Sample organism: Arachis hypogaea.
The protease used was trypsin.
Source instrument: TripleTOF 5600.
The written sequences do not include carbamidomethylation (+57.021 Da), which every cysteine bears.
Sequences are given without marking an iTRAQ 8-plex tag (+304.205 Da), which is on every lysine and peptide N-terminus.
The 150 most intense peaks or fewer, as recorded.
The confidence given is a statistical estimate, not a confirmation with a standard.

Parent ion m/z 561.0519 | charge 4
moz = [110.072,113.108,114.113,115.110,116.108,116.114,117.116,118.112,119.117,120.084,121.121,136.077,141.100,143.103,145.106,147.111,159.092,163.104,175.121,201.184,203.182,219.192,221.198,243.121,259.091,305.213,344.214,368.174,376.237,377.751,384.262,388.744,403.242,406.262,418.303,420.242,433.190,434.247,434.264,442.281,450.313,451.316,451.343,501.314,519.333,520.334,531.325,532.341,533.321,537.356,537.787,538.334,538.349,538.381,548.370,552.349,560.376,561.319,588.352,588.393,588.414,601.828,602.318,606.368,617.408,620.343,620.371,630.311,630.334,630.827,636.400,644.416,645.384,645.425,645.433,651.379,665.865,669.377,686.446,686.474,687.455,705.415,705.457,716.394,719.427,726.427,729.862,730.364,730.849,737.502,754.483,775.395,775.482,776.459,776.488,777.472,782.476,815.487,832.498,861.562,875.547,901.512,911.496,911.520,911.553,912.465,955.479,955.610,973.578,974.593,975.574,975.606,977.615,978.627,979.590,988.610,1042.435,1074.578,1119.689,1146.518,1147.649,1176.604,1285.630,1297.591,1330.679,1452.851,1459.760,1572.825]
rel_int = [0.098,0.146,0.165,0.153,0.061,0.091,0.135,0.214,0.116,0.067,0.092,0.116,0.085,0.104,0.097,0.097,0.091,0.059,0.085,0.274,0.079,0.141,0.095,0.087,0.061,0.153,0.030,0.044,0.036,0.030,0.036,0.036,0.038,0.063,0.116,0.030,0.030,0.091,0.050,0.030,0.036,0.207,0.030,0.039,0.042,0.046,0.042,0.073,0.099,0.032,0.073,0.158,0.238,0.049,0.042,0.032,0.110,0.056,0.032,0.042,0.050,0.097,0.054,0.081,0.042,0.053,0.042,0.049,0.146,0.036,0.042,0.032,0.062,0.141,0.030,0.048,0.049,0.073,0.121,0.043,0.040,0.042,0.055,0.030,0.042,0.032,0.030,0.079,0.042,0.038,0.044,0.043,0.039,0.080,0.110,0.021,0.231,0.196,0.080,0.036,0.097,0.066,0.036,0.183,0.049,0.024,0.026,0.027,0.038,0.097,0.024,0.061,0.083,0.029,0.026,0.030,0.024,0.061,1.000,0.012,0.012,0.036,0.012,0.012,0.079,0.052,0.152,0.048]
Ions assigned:
y1: 451.316
y2: 538.349
y3: 669.377
y13^2+: 912.465
b1: 418.303
b2: 532.341
b3: 645.425
b4: 782.476
b5: 911.520
b6: 1074.578
b6^2+: 537.787
b7^2+: 601.828
b8^2+: 630.334
b9: 1330.679
b9^2+: 665.865
b10: 1459.760
b10^2+: 730.364
b11: 1572.825
y2-18: 520.334
y3-18: 651.379
a4: 754.483
immonium H: 110.072
immonium Y: 136.077
cleaved tag: 305.213
tag reporter: 113.108
tag reporter: 114.113
tag reporter: 115.110
tag reporter: 116.108
tag reporter: 116.114
tag reporter: 117.116
tag reporter: 118.112
tag reporter: 119.117
tag reporter: 121.121
Peptide matches: {"LNIHEYQGAELMSK": 0.99}
Elemental formula: C85[13C]14H161N25[15N]2O29S
Error: -13.4 ppm
Backbone bonds with an ion: 13 of 13
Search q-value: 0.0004
Observed mass: 2240.178 Da